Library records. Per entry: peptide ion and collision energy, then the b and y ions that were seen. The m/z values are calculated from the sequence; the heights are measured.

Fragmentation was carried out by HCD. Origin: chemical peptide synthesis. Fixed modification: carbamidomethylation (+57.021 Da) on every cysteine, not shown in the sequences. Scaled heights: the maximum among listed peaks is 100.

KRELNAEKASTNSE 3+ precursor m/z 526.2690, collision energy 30
148.060 (71) "y(1)"
235.092 (80) "y(2)"
321.190 (3) "b(5)²⁺"
349.135 (2) "y(3)"
356.709 (4) "b(6)²⁺"
421.230 (12) "b(7)²⁺"
485.277 (9) "b(8)²⁺"
520.796 (18) "b(9)²⁺"
525.739 (5) "y(10)²⁺"
527.330 (4) "b(4)"
564.312 (15) "b(10)²⁺"
614.836 (24) "b(11)²⁺"
671.857 (100) "b(12)²⁺"
712.410 (5) "b(6)"
715.373 (61) "b(13)²⁺"
736.347 (5) "y(7)"
841.453 (15) "b(7)"
936.427 (3) "y(9)"
969.548 (3) "b(8)"
1040.585 (3) "b(9)"

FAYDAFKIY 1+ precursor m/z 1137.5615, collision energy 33
219.113 (44) "b(2)"
295.165 (5) "y(2)"
382.176 (12) "b(3)"
423.260 (43) "y(3)"
497.203 (68) "b(4)"
568.240 (74) "b(5)"
570.329 (17) "y(4)"
641.366 (5) "y(5)"
715.309 (39) "b(6)"
843.404 (22) "b(7)"
919.456 (4) "y(7)"
956.488 (100) "b(8)"

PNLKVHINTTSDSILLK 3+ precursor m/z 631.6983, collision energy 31
147.113 (62) "y(1)"
212.103 (100) "b(2)"
260.197 (59) "y(2)"
325.187 (27) "b(3)"
345.208 (23) "b(6)²⁺"
373.281 (38) "y(3)"
401.750 (38) "b(7)²⁺"
438.755 (2) "y(8)²⁺"
453.282 (11) "b(4)"
458.772 (31) "b(8)²⁺"
486.365 (5) "y(4)"
509.296 (14) "b(9)²⁺"
546.301 (6) "y(10)²⁺"
552.350 (13) "b(5)"
559.819 (12) "b(10)²⁺"
573.397 (28) "y(5)"
603.336 (8) "b(11)²⁺"
660.849 (26) "b(12)²⁺"
671.372 (30) "y(12)²⁺"
688.424 (15) "y(6)"
689.409 (45) "b(6)"
704.365 (78) "b(13)²⁺"
720.906 (13) "y(13)²⁺"
760.907 (36) "b(14)²⁺"
775.456 (46) "y(7)"
784.954 (34) "y(14)²⁺"
802.493 (13) "b(7)"
817.449 (25) "b(15)²⁺"
841.496 (41) "y(15)²⁺"
873.991 (5) "b(16)²⁺"
876.504 (42) "y(8)"
898.517 (55) "y(16)²⁺"
916.536 (5) "b(8)"
977.551 (45) "y(9)"
1091.594 (65) "y(10)"
1204.678 (16) "y(11)"
1205.664 (9) "b(11)"
1341.737 (14) "y(12)"
1407.723 (4) "b(13)"
1440.806 (2) "y(13)"
1520.807 (2) "b(14)"

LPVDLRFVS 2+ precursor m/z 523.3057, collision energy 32
106.050 (6) "y(1)"
211.144 (17) "b(2)"
310.213 (3) "b(3)"
425.239 (4) "b(4)"
466.764 (100) "y(8)²⁺"
508.288 (5) "y(4)"
621.372 (40) "y(5)"
694.425 (3) "b(6)"
736.399 (86) "y(6)"
835.467 (76) "y(7)"
932.520 (43) "y(8)"

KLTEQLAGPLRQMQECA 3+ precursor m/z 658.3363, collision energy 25
242.186 (1) "b(2)"
250.086 (38) "y(2)"
357.213 (4) "b(6)²⁺"
379.128 (7) "y(3)"
392.732 (5) "b(7)²⁺"
421.243 (3) "b(8)²⁺"
469.769 (1) "b(9)²⁺"
507.187 (2) "y(4)"
566.766 (4) "y(9)²⁺"
595.276 (4) "y(10)²⁺"
600.335 (9) "b(5)"
604.362 (8) "b(11)²⁺"
668.391 (10) "b(12)²⁺"
713.419 (10) "b(6)"
733.911 (24) "b(13)²⁺"
784.456 (10) "b(7)"
797.940 (56) "b(14)²⁺"
841.478 (10) "b(8)"
862.462 (100) "b(15)²⁺"
922.387 (2) "y(7)"
942.477 (12) "b(16)²⁺"
1189.545 (2) "y(10)"

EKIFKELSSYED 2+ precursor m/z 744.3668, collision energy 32
134.045 (42) "y(1)"
258.145 (61) "b(2)"
263.087 (50) "y(2)"
371.229 (100) "b(3)"
426.151 (26) "y(3)"
518.297 (47) "b(4)"
888.519 (39) "b(7)"
970.436 (34) "y(8)"
975.551 (24) "b(8)"
1062.583 (42) "b(9)"
1117.505 (58) "y(9)"
1225.646 (29) "b(10)"
1230.589 (50) "y(10)"